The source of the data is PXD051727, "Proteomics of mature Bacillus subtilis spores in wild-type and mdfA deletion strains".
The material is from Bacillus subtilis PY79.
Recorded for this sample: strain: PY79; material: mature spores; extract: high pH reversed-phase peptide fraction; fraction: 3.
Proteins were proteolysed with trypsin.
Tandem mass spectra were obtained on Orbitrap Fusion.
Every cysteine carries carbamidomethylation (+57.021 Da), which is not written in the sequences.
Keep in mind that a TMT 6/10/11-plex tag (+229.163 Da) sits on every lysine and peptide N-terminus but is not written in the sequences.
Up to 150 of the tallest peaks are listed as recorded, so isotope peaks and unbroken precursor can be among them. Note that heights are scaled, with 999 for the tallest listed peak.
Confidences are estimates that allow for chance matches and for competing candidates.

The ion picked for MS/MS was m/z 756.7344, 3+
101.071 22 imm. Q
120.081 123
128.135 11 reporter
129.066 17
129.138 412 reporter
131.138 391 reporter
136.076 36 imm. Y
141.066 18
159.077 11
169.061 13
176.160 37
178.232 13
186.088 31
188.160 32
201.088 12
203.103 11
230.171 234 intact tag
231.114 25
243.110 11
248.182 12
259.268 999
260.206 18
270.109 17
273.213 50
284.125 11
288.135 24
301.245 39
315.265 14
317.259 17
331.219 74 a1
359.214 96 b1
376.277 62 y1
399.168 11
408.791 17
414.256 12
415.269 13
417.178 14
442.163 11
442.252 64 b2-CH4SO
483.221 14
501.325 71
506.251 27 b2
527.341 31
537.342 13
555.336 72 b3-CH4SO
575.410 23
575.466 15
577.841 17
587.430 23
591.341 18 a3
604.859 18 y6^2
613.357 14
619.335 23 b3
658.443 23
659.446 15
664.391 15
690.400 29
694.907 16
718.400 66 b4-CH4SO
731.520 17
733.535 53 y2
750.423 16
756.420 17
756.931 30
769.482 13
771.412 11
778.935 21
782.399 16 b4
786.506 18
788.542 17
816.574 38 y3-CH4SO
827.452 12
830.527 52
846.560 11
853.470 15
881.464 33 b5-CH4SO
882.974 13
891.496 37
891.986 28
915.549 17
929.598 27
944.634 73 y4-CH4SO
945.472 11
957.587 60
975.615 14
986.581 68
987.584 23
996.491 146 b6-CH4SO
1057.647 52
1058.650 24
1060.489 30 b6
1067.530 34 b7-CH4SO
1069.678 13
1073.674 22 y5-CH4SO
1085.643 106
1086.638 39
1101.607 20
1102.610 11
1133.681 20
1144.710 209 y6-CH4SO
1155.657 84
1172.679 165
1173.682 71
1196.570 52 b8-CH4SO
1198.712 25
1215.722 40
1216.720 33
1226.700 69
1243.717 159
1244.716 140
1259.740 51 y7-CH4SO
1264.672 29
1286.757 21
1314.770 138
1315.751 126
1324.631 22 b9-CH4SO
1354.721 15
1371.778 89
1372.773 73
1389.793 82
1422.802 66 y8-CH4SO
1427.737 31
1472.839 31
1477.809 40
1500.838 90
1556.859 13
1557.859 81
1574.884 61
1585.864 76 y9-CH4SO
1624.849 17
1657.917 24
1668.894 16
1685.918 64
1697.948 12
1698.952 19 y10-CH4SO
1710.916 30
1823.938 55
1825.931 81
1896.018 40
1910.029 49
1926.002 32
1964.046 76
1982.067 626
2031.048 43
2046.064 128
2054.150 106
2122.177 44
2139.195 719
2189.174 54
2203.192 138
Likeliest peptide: EM[Oxidation]IYYDAEQM[Oxidation]KK
Certainty: 90%
Competing matches: -
Modified residues: oxidation on M2 and oxidation on M10; Molecular formula: C92[13C]12H165N18[15N]3O30S2; Explained intensity: 27%; Backbone bonds with an ion: 7 of 11; Organism: Bacillus subtilis; Neutral mass: 2267.181 Da